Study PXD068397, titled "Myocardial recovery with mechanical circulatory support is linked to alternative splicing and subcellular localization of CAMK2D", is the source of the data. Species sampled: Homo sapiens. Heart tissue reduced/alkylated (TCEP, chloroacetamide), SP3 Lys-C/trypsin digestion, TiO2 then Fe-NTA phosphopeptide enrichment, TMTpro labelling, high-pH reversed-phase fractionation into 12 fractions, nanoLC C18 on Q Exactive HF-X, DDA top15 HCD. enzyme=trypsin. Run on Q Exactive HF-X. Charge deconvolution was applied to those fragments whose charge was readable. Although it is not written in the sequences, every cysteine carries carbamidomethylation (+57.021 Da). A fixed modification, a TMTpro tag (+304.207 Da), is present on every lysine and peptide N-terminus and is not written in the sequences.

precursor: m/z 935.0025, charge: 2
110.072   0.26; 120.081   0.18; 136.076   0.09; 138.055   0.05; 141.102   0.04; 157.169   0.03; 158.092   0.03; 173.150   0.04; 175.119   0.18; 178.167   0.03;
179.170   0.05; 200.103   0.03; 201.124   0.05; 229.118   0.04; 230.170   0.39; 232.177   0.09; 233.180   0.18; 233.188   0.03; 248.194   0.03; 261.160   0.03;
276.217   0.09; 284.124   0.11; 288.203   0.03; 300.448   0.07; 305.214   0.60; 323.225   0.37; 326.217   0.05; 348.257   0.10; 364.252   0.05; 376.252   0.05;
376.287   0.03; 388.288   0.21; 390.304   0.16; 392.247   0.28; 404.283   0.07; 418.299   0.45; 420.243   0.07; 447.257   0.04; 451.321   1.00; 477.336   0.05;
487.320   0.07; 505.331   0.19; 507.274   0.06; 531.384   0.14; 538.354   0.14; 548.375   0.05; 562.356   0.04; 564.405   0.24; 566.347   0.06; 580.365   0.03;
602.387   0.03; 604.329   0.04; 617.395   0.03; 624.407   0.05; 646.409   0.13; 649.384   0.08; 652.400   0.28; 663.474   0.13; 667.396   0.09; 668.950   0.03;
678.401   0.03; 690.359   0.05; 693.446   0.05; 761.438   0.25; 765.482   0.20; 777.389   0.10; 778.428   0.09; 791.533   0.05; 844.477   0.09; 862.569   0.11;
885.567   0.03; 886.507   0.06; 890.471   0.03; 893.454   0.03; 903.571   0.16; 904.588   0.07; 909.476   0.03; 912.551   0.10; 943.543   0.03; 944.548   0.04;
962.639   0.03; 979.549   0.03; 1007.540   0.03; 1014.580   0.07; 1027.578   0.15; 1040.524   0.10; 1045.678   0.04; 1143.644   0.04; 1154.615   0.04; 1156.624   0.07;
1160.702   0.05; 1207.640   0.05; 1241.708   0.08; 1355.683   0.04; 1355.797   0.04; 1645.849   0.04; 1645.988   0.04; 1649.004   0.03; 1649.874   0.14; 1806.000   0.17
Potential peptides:
  SIFIFDEM(+15.99)DK, probability 0.50
  SLFLFDEM(+15.99)DK, probability 0.50
The sequence fits with Ile and with Leu.
Explained peaks for the leading candidate: imm(F) 120.08, whole tag 305.21, a(1) 364.25, b(1) 392.25, y(1) 451.32, a(2) 477.34, b(2)-H2O 487.32, b(2) 505.33, y(2) 566.35, a(3) 624.41, y(3)-CH4SO 649.38, b(3) 652.40, b(4) 765.48, y(4)-CH4SO 778.43, y(5)-CH4SO 893.45, b(5) 912.55, b(6) 1027.58, y(6)-CH4SO 1040.52, b(7) 1156.62